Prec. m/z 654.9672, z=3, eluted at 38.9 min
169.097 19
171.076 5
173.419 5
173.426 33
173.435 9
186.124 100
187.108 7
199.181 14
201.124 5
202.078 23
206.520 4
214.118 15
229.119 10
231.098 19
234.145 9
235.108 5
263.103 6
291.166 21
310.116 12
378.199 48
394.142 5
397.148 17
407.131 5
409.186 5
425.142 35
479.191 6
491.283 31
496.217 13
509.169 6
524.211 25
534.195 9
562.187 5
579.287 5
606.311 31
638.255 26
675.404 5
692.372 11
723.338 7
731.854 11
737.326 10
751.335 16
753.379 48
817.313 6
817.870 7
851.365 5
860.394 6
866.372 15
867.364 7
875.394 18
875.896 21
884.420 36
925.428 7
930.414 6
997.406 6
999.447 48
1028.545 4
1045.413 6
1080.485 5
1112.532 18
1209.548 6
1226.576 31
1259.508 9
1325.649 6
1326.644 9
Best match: NVDGDHVNLDMFDISGSK
Assignment confidence: almost certain, 99%
Modified residues: none
Calculated mass: 1961.8789 Da
Error: +0.4 ppm
Matched intensity: 65%
Bond coverage: 13 of 17
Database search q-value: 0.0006
Protein's organism: Salmo salar
Precursor neutral mass: 1961.880 Da
Interpreted peaks: a2+ (186.124); internal IS (201.124); b2+ (214.118); internal LD (229.119); y2+ (234.145); internal FD-CO (235.108); internal FD (263.103); y3+ (291.166); internal GDH (310.116); y4+ (378.199); internal DMF (394.142); internal GDHV (409.186); internal DGDH (425.142); y5+ (491.283); internal DMFD (509.169); y6+ (606.311); b6+ (638.255); y13-NH3++ (723.338); y13++ (731.854); b7+ (737.326); y7+ (753.379); b8+ (851.365); y16++ (875.394); y16++ isotope (875.896); y8+ (884.420); y9+ (999.447); y10+ (1112.532); y11-NH3+ (1209.548); y11+ (1226.576); y12+ (1325.649); y12+ isotope (1326.644)

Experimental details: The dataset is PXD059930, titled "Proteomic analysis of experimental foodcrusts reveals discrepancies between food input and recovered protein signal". Protease used: trypsin. Setup: Orbitrap Fusion, HCD.